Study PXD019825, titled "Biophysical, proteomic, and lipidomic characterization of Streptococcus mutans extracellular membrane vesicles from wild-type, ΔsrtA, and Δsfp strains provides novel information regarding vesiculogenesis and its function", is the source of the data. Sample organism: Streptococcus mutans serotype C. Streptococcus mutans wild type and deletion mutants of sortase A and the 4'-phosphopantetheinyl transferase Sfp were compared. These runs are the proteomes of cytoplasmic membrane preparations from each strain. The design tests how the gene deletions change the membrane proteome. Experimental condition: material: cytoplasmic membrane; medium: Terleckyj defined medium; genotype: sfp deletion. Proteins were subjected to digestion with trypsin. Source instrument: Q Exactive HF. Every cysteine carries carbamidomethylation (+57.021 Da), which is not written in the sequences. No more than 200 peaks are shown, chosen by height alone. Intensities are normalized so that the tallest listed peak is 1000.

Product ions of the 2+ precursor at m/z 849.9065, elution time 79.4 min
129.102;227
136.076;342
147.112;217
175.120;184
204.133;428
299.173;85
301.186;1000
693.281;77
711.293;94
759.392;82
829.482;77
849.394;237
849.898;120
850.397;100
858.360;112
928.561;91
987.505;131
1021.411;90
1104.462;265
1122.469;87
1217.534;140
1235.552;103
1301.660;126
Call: EDTLHDFYTLYPGK - very high
Modifications: none; Calculated mass: 1697.7937 Da; Matched intensity: 75%; Bond coverage: 7 of 13; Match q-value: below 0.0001; Measured neutral mass: 1697.798 Da; Order not fixed by the main ion series: E1-D6, Y8-T9
Assignments:
129.102	y1-H2O
136.076	imm(Y)
147.112	y1
204.133	y2
301.186	y3
693.281	b6-H2O
711.293	b6
849.898	precursor 2+
850.397	precursor 2+ isotope
858.360	b7
1104.462	b9-H2O
1122.469	b9
1217.534	b10-H2O
1235.552	b10